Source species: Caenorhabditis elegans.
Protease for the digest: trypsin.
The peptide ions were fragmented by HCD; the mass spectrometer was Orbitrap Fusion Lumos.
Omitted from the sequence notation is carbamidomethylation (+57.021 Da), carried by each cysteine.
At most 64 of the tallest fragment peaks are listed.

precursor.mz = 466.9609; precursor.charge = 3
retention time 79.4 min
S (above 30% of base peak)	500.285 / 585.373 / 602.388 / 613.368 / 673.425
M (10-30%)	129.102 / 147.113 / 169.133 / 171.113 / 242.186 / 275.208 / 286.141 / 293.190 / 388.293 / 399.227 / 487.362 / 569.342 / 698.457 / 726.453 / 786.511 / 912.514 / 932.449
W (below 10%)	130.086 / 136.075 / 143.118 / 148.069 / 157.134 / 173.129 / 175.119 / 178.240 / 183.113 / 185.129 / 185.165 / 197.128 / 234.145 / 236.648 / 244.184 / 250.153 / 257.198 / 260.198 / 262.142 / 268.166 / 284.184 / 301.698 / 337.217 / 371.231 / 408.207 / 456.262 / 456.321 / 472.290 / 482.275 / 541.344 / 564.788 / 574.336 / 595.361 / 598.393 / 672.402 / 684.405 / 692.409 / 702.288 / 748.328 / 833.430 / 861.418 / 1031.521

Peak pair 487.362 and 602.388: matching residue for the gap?
The difference is 115.026, which corresponds to aspartate (D), residue mass 115.027.

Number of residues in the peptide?
12 amino acid residues.

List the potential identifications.
LRETILADVIKK [99%]

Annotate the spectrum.
129.102: y1-H2O
130.086: y1-NH3
147.113: y1
157.134: internal LA-CO
185.129: internal LA
242.186: internal IK
244.184: y4²⁺
257.198: y2-H2O
275.208: y2
286.141: internal ADV
301.698: y5²⁺
337.217: y6²⁺
388.293: y3
399.227: internal LADV
472.290: a4
482.275: b4-H2O
487.362: y4
500.285: b4
585.373: a5
595.361: b5-H2O
602.388: y5
613.368: b5
673.425: y6
698.457: a6
726.453: b6
786.511: y7
912.514: b8